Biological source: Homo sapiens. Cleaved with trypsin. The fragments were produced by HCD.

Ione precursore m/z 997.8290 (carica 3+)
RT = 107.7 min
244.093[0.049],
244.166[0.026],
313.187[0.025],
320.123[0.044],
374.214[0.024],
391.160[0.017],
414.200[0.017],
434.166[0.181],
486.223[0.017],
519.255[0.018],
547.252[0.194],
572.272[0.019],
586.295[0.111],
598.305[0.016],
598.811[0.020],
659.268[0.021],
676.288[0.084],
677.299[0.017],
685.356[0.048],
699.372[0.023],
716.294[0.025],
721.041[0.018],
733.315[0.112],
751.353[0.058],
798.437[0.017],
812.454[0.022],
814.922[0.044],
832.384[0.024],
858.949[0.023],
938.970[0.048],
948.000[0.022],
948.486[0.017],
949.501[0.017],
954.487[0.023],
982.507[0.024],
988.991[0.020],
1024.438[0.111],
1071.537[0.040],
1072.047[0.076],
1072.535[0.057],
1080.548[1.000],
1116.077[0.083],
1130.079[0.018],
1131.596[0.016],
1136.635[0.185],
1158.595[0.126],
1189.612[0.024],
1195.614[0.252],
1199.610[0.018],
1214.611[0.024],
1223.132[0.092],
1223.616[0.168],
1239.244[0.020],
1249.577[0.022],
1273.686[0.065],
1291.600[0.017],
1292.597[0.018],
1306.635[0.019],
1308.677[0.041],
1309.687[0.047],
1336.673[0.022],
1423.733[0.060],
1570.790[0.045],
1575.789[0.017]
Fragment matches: 374.214 [y3], 586.295 [y5], 699.372 [y6], 812.454 [y7], 1136.635 [y10], 1273.686 [y11], 858.949 [y15^2], 938.970 [y16^2], 1080.548 [y19^2], 1130.079 [y20^2], 1158.595 [y21^2], 1223.132 [y22^2], 1336.673 [y24^2], 320.123 [b2], 434.166 [b3], 547.252 [b4], 676.288 [b5], 733.315 [b6], 832.384 [b7], 1071.537 [y19-H2O^2], 1072.047 [y19-NH3^2], 1214.611 [y22-NH3^2], 659.268 [b5-NH3], 716.294 [b6-NH3], 519.255 [a4], 244.093 [internal-EN], 414.200 [internal-NLEG]
Call: (carb)-FENLEGVPSVC(cam)SENIHPQVLLPDQAR
Match confidence: almost certain, 99%
Alternative assignments: nothing close
Modifications: carbamylation on the N-terminus and carbamidomethylation on C11; Chemical formula: C129H203N37O43S; Monoisotopic mass: 2990.4556 Da; Precursor mass error: +3.2 ppm; Share of listed intensity explained: 64%; Bonds covered: 14 of 25; From protein: Zinc finger protein 263 (ZNF263, O14978); Location: 300-325; Measured neutral mass: 2990.465 Da; Residues the ladder does not order: F1-E2, P8-V10, S12-I15, P17-V19, P22-D23, Q24-R26